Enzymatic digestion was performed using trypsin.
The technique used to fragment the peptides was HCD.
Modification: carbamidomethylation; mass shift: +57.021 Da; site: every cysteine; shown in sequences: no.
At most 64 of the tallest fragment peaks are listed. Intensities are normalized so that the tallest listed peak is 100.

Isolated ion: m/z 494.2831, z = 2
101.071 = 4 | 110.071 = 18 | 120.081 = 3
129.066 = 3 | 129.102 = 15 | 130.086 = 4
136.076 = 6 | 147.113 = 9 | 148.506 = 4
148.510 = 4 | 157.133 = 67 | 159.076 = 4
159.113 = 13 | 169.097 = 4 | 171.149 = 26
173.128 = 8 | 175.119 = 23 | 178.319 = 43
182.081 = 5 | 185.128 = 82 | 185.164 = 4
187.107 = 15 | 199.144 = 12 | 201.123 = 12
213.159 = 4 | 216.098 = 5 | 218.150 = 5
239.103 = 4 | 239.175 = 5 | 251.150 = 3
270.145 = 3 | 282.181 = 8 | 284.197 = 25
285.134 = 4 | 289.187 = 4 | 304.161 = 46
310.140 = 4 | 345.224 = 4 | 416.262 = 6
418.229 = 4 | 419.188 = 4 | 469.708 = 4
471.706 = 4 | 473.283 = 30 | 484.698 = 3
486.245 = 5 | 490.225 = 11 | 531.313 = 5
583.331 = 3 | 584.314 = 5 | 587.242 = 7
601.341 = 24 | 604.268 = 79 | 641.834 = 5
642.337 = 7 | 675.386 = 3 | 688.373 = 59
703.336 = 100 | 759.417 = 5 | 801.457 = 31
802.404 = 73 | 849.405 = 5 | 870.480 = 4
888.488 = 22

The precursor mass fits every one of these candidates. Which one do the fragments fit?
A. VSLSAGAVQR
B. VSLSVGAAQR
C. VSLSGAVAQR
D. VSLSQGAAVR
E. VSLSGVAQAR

The answer is VSLSQGAAVR, option D.

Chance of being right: 0.99
Explained peaks:
175.119	y1
345.224	y3
416.262	y4
473.283	y5
601.341	y6
688.373	y7
801.457	y8
888.488	y9
187.107	b2
584.314	y6-NH3
870.480	y9-H2O
169.097	b2-H2O
282.181	b3-H2O
159.113	a2
101.071	imm(Q)